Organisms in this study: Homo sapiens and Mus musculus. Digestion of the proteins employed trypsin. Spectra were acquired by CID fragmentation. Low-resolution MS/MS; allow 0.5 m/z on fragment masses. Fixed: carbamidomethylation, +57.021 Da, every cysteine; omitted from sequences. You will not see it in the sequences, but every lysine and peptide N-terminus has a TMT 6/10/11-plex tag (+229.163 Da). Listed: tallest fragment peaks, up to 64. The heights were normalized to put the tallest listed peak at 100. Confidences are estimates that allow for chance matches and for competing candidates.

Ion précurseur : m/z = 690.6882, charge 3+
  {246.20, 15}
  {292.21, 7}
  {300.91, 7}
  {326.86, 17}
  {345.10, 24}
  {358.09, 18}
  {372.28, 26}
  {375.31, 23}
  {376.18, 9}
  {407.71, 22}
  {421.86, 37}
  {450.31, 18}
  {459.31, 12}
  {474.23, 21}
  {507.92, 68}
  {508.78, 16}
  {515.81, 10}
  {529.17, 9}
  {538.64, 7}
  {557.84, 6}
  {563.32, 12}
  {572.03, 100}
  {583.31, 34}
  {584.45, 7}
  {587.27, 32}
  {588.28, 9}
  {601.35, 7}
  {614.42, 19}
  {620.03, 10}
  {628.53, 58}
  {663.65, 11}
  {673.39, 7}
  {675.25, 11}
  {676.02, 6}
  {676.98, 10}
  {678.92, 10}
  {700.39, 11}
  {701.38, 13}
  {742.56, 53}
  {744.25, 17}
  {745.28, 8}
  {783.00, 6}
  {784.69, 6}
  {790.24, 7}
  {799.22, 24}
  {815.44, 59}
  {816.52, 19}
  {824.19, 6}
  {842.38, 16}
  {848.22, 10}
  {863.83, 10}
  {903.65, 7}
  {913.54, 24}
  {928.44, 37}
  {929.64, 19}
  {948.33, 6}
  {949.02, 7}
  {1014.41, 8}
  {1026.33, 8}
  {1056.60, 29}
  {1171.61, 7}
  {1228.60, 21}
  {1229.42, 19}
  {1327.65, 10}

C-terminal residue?
Arginine [R].

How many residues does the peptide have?
Peptide length = 16 residues.

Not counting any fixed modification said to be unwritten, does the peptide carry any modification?
Modifications to report: none.

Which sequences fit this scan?
DTHCVGDQLDILVEAR
Est. probability: 99%
Could also be: none found

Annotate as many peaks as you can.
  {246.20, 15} [y2]
  {292.21, 7} [b3(2+)]
  {300.91, 7} [unknown]
  {326.86, 17} [unknown]
  {345.10, 24} [b1]
  {358.09, 18} [y3-NH3]
  {372.28, 26} [b4(2+)]
  {375.31, 23} [y3]
  {376.18, 9} [unknown]
  {407.71, 22} [unknown]
  {421.86, 37} [b5(2+)]
  {450.31, 18} [b6(2+)]
  {459.31, 12} [unknown]
  {474.23, 21} [y4]
  {507.92, 68} [b7(2+)]
  {508.78, 16} [unknown]
  {515.81, 10} [unknown]
  {529.17, 9} [y9(2+)]
  {538.64, 7} [unknown]
  {557.84, 6} [unknown]
  {563.32, 12} [unknown]
  {572.03, 100} [b8(2+)]
  {583.31, 34} [b3]
  {584.45, 7} [b3 iso1]
  {587.27, 32} [y5]
  {588.28, 9} [y5 iso1]
  {601.35, 7} [unknown]
  {614.42, 19} [unknown]
  {620.03, 10} [unknown]
  {628.53, 58} [b9(2+)]
  {663.65, 11} [unknown]
  {673.39, 7} [unknown]
  {675.25, 11} [unknown]
  {676.02, 6} [unknown]
  {676.98, 10} [b10-H2O(2+)]
  {678.92, 10} [unknown]
  {700.39, 11} [y6]
  {701.38, 13} [unknown]
  {742.56, 53} [b11(2+)]
  {744.25, 17} [y13(2+)]
  {745.28, 8} [unknown]
  {783.00, 6} [unknown]
  {784.69, 6} [unknown]
  {790.24, 7} [unknown]
  {799.22, 24} [b12(2+)]
  {815.44, 59} [y7]
  {816.52, 19} [y7 iso1]
  {824.19, 6} [unknown]
  {842.38, 16} [b5]
  {848.22, 10} [unknown]
  {863.83, 10} [y15(2+)]
  {903.65, 7} [unknown]
  {913.54, 24} [unknown]
  {928.44, 37} [y8]
  {929.64, 19} [unknown]
  {948.33, 6} [b15(2+)]
  {949.02, 7} [unknown]
  {1014.41, 8} [b7]
  {1026.33, 8} [unknown]
  {1056.60, 29} [y9]
  {1171.61, 7} [y10]
  {1228.60, 21} [y11]
  {1229.42, 19} [y11 iso1]
  {1327.65, 10} [y12]

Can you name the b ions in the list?
b1, b3, b4, b5, b6, b7, b8, b9, b11, b12 and b15.

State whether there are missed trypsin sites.
Zero missed sites.

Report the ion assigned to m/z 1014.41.
Peak at m/z 1014.41, assigned b7: the first 7 residues (DTHCVGD), charge 1+.

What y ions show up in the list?
y2, y3, y4, y5, y6, y7, y8, y9, y10, y11, y12, y13 and y15.